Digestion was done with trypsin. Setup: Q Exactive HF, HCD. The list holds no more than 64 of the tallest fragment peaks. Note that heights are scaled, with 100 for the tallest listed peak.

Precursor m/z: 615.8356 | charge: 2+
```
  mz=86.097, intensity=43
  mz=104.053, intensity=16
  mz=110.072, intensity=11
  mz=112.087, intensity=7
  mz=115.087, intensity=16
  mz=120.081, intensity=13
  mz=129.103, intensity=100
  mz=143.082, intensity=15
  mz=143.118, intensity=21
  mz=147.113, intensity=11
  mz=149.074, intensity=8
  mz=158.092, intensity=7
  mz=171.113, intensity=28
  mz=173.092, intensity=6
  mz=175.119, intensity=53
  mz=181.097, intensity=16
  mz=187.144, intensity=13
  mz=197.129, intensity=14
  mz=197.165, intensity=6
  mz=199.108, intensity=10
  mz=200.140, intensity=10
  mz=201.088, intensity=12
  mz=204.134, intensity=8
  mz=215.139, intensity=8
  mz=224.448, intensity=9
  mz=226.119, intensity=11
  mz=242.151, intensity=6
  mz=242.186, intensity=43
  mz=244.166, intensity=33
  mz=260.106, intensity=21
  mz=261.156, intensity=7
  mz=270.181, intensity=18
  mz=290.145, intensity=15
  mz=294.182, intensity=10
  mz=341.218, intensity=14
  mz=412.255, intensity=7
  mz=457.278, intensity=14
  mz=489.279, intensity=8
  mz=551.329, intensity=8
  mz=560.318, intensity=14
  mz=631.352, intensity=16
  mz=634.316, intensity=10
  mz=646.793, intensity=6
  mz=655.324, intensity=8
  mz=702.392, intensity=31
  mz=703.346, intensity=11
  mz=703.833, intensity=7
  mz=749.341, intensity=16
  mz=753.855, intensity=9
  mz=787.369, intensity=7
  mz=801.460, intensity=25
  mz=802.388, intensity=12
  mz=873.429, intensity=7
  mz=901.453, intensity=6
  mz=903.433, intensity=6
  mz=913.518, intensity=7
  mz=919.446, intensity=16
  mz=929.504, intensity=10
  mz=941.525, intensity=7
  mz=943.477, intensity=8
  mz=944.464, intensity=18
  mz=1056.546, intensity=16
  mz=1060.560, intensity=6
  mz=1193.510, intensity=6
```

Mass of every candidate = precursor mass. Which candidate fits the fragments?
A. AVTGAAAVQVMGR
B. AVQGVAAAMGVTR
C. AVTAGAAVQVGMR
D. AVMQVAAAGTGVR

D
b and y ions matched to peaks: 4 for A, 4 for B, 4 for C and 9 for D.

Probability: 99%
Annotation: 175.119 is y1+, 489.279 is y5+, 560.318 is y6+, 631.352 is y7+, 702.392 is y8+, 801.460 is y9+, 1060.560 is y11+, 171.113 is b2+, 1056.546 is b12+, 158.092 is y1-NH3+, 143.118 is a2+, 242.151 is internal VAA, 104.053 is immonium M, 112.087 is immonium R-NH3